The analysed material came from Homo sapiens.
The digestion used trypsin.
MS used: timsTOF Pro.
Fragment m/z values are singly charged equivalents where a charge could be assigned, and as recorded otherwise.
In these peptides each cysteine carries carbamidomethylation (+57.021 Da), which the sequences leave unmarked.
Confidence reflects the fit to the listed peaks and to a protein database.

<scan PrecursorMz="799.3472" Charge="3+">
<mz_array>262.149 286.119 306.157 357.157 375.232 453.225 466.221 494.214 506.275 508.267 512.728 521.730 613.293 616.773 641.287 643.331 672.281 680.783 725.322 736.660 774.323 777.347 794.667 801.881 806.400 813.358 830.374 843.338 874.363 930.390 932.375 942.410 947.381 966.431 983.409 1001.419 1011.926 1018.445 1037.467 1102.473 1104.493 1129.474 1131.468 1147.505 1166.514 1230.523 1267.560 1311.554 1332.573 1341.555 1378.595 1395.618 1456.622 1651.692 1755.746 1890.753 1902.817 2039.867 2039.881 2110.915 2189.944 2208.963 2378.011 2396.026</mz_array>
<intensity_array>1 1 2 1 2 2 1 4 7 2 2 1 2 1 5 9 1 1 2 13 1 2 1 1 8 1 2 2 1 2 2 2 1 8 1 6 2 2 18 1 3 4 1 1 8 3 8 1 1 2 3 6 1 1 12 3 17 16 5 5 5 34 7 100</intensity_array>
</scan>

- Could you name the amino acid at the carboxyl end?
  R, arginine.

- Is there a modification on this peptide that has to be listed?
  None.

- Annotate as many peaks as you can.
  y2 +SR at 262.149; y3 +L at 375.232; y4 +M at 506.275; y5 +H at 643.331; y6 +Y at 806.400; y7 +C at 966.431; y8 +A at 1037.467; y9 +E at 1166.514; y10 +T at 1267.560; y11 +Q at 1395.618; y13++ +SA at 777.347; y15 +SD at 1755.746; y16 +F at 1902.817; y17 +H at 2039.867; y18 +A at 2110.915; y19++ +P at 1104.493; y19+++ at 736.660; b3 +GMP at 286.119; b4 +A at 357.157; b5 +H at 494.214; b6 +F at 641.287; b8 +SD at 843.338; b9 +S at 930.390; b10 +A at 1001.419; b11 +Q at 1129.474; b12 +T at 1230.523; b17 at 1890.753; y11-NH3 at 1378.595; y12-NH3++ at 725.322; y14-NH3 at 1651.692; y17-NH3++ at 1011.926; y19-H2O at 2189.944; b10-H2O at 983.409; b13-H2O at 1341.555; a5 at 466.221; a6 at 613.293; p at 2396.026; int(PAH) at 306.157; int(PAHF) at 453.225

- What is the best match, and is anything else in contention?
  - GMPAHFSDSAQTEACYHMLSR (very strong, 99%)